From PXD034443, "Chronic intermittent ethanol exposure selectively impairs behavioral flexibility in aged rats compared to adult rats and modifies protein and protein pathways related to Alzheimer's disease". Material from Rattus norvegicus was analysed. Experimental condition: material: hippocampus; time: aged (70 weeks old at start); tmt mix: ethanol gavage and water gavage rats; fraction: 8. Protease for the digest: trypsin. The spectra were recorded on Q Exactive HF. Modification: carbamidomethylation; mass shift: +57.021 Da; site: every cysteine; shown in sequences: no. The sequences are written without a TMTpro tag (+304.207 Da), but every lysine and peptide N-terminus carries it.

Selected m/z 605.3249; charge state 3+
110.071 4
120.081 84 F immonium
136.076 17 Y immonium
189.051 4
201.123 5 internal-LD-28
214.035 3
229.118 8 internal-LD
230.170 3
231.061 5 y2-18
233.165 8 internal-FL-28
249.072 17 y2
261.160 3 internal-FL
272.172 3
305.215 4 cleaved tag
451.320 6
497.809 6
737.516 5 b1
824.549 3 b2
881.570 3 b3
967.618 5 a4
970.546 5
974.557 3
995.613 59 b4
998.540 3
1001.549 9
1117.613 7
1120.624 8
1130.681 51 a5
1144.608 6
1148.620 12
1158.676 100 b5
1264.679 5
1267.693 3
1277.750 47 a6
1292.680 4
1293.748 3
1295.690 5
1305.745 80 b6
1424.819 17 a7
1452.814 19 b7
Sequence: KSGNYFFLDD, probability 99%
Modifications: only the fixed ones
Calculated monoisotopic mass: 1812.9543 Da
Error: -0.8 ppm
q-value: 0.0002
Source protein: ATP-binding cassette sub-family E member 1 (Abce1, A6IYH8)
Precursor neutral mass: 1812.953 Da